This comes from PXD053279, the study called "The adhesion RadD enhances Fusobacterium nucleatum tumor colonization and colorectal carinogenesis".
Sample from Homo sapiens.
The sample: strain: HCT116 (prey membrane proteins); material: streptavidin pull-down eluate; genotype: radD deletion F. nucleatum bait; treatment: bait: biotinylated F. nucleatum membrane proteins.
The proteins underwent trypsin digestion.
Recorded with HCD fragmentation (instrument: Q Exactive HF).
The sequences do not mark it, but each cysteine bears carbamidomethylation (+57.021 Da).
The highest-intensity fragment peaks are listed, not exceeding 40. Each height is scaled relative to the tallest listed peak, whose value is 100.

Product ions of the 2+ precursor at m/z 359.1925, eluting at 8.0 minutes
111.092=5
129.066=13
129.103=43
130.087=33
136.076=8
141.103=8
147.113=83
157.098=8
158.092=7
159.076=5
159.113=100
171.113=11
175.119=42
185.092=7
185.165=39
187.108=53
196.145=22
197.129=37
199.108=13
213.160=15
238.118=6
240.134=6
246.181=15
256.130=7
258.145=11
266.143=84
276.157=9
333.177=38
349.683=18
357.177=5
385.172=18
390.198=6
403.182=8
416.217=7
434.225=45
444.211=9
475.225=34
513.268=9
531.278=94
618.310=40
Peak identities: 147.113 [y1 +K] | 276.157 [y2 +E] | 333.177 [y3 +G] | 434.225 [y4 +T] | 531.278 [y5 +P] | 266.143 [y5^2] | 618.310 [y6 +S] | 187.108 [b2 +VS] | 129.103 [y1-H2O] | 130.087 [y1-NH3] | 258.145 [y2-H2O] | 416.217 [y4-H2O] | 513.268 [y5-H2O] | 159.113 [a2] | 157.098 [int. SP-CO] | 159.076 [int. TG] | 171.113 [int. PT-CO] | 185.092 [int. SP] | 199.108 [int. PT] | 238.118 [int. PTG-H2O] | 256.130 [int. PTG] | 385.172 [int. PTGE]
Ranked matches:
#1 VSPTGEK, 99%
Chemical formula: C30H52N8O12 | Theoretical neutral mass: 716.3705 Da | Explained intensity: 71% | Cleavages seen: 6 of 6 | From protein: NADH dehydrogenase [ubiquinone] iron-sulfur protein 6, mitochondrial (NDUFS6, O75380) | Species: Homo sapiens | Precursor neutral mass: 716.370 Da | Stretches of unproven order: none